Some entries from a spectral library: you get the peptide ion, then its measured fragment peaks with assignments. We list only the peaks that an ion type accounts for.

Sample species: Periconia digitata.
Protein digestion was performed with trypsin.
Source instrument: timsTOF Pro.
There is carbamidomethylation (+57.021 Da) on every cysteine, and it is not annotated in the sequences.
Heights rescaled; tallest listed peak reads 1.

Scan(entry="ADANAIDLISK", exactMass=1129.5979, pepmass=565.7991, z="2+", moz=np.array([688.4180,759.4540,575.3350,873.4970,944.5360,767.3530,443.1830,856.4690,927.5130,460.3100,1042.5240,355.1180,1059.5510,413.2330,539.2370,426.1610,880.4370]), I=np.array([1.00,0.92,0.68,0.67,0.60,0.19,0.14,0.13,0.12,0.10,0.09,0.09,0.08,0.07,0.06,0.06,0.05]), ann=["y6","y7","y5","y8","y9","b8-NH3","b5","y8-NH3","y9-NH3","y4","y10-NH3","b4-NH3","y10","internal AIDL","b6-NH3","b5-NH3","b9-NH3"])
Confidence in the match: 0.99